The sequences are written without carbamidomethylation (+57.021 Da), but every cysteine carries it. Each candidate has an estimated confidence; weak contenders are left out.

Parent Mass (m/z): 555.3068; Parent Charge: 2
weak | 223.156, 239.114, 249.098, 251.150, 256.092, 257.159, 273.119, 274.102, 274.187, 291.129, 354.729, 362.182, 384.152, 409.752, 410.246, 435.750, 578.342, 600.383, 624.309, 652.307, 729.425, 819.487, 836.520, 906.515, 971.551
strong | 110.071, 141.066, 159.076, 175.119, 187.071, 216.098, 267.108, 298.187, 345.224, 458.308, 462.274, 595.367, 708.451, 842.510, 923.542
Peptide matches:
- GESQLHLAVR (0.99)
Modified residues: none
Elemental formula: C47H80N16O15
Matched intensity: 79%
Backbone bonds with an ion: 8 of 9
Order not shown by the fragments: G1-E2
Fragment ions: 175.119 y1, 274.187 y2, 345.224 y3, 458.308 y4, 595.367 y5, 298.187 y5 2+, 708.451 y6, 354.729 y6 2+, 923.542 y8, 462.274 y8 2+, 187.071 b2, 274.102 b3, 652.307 b6, 257.159 y2-NH3, 578.342 y5-NH3, 819.487 y7-NH3, 410.246 y7-NH3 2+, 906.515 y8-NH3, 256.092 b3-H2O, 384.152 b4-H2O, 159.076 a2, 624.309 a6, 216.098 internal SQ, 223.156 internal LH-CO, 251.150 internal LH, 110.071 imm(H)

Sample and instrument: Experimental condition: run type: standard. The peptide ions were fragmented by HCD. Sample: chemically synthesised peptides.